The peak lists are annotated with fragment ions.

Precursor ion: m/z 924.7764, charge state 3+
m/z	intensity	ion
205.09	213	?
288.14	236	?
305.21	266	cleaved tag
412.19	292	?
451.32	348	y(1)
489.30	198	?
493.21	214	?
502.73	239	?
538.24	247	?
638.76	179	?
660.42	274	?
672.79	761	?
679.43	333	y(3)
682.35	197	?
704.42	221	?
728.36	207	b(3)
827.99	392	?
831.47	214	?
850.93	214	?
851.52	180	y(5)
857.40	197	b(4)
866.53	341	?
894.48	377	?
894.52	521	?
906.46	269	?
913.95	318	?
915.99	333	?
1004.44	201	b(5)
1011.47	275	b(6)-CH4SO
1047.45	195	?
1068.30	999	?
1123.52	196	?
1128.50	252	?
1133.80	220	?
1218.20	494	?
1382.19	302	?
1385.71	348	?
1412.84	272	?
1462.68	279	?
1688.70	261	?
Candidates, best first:
  [TMTpro]-YMEEM[Oxidation]ADTADAIEMATLDK[TMTpro] | strong, 90%
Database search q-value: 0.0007 | Measured neutral mass: 2771.307 Da

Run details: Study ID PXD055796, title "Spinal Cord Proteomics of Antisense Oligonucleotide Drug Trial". The sample is from Homo sapiens. Sample details: run type: fraction series; material: spinal cord tissue; extract: high-pH reversed-phase peptide fraction; fraction: 54. The proteins underwent trypsin digestion. Mass spectrometer: Orbitrap Astral. Fragmentation method: HCD.